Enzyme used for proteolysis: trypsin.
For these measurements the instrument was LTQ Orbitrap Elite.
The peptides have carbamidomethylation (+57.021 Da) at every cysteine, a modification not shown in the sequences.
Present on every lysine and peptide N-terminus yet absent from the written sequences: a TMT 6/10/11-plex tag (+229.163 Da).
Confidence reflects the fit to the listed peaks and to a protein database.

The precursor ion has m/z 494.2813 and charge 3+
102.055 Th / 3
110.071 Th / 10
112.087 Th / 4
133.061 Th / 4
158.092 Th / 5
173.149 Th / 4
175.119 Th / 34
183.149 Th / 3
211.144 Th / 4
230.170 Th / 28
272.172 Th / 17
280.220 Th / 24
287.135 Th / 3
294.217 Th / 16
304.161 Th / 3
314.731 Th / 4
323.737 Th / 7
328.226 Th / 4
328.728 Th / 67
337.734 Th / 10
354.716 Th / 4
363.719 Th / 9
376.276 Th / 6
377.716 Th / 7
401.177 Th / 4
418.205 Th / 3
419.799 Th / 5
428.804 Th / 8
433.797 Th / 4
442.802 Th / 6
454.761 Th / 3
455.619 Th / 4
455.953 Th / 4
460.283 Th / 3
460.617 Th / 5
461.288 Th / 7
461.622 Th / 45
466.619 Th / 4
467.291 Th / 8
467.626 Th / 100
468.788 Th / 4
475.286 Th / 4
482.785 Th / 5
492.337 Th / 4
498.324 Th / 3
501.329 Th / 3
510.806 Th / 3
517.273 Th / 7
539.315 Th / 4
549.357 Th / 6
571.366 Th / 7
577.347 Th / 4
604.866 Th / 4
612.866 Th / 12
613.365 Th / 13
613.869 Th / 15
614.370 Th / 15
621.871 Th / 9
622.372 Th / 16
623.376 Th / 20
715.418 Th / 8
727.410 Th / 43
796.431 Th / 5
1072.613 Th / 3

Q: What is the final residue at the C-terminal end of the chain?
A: R, that is, arginine.

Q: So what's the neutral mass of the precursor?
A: Multiplying (m/z − 1.00728) by 3 gives a neutral mass of 1479.822 Da.

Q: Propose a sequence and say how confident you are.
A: KS[Phospho]PIVNER
Estimated probability: 0.99
Could also be: none

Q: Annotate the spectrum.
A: 328.728 b2-H3PO4(2+), 461.622 parent-H3PO4(3+), 727.410 y6, 175.119 y1, 230.170 cleaved tag, 294.217 b1(2+), 517.273 y4, 377.716 b2(2+), 796.431 y7-H3PO4, 158.092 y1-NH3, 482.785 b4(2+), 433.797 b4-H3PO4(2+), 401.177 y3-NH3, 112.087 imm(R-NH3), 418.205 y3, 287.135 y2-NH3, 102.055 imm(E), 304.161 y2

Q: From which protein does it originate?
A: Serine/threonine-protein kinase PRP4 homolog (Prp4k, Q5RKH1), residues 277 to 284; number of other genes with the same peptide: 1.